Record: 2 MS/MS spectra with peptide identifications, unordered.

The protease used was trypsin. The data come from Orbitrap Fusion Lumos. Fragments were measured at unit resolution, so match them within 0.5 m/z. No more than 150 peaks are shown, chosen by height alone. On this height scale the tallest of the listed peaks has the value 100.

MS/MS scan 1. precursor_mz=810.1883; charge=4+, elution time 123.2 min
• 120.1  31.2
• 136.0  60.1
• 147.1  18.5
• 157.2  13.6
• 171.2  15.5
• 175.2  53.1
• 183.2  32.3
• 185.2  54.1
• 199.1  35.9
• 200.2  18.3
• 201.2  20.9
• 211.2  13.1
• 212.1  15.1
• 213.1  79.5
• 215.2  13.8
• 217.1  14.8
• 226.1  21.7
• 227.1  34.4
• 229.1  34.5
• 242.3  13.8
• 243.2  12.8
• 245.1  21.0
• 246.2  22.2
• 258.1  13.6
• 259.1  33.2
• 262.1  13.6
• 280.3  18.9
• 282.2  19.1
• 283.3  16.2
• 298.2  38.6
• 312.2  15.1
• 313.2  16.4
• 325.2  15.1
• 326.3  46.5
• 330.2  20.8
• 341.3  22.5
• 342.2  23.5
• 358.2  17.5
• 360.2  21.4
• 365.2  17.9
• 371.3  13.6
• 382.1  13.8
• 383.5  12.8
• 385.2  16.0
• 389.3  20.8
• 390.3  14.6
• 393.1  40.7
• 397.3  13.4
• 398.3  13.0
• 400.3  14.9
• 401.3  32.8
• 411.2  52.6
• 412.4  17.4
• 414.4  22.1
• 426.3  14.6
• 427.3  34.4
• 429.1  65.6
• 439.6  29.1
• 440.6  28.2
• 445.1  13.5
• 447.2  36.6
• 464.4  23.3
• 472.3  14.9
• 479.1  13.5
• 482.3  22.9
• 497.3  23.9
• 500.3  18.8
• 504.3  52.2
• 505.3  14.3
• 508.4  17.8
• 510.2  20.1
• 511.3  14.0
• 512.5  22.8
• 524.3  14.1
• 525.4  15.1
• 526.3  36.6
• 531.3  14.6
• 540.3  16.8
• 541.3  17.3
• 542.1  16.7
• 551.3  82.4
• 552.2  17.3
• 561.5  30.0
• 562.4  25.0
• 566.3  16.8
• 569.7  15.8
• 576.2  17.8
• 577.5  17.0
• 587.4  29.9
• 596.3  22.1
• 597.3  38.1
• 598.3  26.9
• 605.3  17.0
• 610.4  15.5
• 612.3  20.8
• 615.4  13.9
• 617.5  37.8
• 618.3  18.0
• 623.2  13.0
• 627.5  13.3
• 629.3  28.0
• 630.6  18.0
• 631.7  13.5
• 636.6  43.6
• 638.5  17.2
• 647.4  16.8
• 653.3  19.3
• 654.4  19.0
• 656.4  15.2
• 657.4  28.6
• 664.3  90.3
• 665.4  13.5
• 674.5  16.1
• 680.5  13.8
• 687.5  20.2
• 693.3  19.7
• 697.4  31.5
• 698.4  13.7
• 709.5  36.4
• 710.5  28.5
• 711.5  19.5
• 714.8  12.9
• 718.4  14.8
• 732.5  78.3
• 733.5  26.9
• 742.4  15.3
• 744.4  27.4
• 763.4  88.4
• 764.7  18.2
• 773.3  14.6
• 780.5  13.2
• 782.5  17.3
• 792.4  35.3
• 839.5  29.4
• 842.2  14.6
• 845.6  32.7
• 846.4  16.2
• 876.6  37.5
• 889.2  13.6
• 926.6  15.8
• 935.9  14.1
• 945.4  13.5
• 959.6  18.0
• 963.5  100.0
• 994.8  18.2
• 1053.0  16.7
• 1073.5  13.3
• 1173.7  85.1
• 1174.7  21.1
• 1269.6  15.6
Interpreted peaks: 120.1 imm. F; 157.2 y1-H2O; 175.2 y1; 185.2 a2; 213.1 b2; 298.2 a3; 326.3 b3; 389.3 y3; 397.3 b4; 504.3 y4; 505.3 y4 M+1; 508.4 b5-NH3; 525.4 b5; 596.3 b6; 617.5 y5; 618.3 y5 M+1; 636.6 y11(2+); 709.5 b7; 732.5 y6; 733.5 y6 M+1; 839.5 b8-NH3; 845.6 y7; 846.4 y7 M+1; 959.6 y8
Proposed peptides:
  VLLAQALFSDPDILLLDEPTNNLDIDTIR	0.90

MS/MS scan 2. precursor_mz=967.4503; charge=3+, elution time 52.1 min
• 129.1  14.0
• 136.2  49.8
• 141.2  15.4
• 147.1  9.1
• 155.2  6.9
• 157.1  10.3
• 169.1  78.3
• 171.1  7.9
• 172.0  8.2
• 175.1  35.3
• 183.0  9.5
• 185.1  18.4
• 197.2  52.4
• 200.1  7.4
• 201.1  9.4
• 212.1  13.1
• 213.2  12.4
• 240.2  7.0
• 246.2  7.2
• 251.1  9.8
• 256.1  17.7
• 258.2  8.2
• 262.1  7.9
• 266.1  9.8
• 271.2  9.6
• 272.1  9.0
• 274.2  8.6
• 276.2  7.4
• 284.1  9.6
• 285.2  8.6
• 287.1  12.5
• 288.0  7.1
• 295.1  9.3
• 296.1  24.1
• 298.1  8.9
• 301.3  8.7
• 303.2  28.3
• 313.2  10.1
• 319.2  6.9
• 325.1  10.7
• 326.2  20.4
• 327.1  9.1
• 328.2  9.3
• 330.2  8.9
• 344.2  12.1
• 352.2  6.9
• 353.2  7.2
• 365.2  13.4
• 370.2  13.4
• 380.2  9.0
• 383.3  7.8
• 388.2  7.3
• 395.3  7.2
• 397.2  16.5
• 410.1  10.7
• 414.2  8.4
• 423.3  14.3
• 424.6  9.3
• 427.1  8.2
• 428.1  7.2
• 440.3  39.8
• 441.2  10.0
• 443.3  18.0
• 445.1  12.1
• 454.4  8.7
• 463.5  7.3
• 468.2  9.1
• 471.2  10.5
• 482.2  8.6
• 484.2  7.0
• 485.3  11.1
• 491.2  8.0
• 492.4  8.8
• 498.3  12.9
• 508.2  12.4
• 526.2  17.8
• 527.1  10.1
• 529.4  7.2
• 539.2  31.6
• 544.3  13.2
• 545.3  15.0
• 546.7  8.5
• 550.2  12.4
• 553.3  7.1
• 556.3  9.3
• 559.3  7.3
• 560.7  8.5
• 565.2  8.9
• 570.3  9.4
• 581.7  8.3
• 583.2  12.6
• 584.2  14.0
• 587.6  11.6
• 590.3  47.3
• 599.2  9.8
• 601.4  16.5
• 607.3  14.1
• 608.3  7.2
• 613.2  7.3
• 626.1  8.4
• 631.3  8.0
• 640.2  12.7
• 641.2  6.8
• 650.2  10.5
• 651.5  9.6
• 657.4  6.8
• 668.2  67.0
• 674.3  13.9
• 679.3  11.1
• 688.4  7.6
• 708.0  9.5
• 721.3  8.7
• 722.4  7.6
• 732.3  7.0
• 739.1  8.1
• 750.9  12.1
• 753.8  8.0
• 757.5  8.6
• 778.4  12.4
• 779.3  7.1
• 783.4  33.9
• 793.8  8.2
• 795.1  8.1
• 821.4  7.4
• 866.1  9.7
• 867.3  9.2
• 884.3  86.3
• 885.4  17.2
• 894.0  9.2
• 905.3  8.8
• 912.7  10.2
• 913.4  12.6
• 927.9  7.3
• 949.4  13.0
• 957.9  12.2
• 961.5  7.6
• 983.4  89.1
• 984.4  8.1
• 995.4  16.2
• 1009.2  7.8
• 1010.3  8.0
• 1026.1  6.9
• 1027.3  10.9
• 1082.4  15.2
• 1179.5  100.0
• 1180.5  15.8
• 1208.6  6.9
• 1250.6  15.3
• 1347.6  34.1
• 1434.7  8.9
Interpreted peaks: 129.1 a2; 136.2 imm. Y; 157.1 b2 or y1-H2O; 175.1 y1; 271.2 b3; 303.2 y2; 328.2 b4; 440.3 y3; 441.2 y3 M+1; 526.2 b6-H2O; 539.2 y4; 583.2 b7-H2O; 590.3 y10(2+); 601.4 b7; 650.2 y5-H2O; 668.2 y5; 783.4 y6; 884.3 y7; 885.4 y7 M+1; 913.4 b10; 983.4 y8; 984.4 y8 M+1; 1010.3 b12-NH3; 1027.3 b12; 1082.4 y9; 1179.5 y10; 1180.5 y10 M+1; 1250.6 y11; 1347.6 y12; 1434.7 y13
Proposed peptides:
  VGNGDTGPNTGGM(+15.99)GAYSPAPVVTDEVHQR isolated at M+1	0.90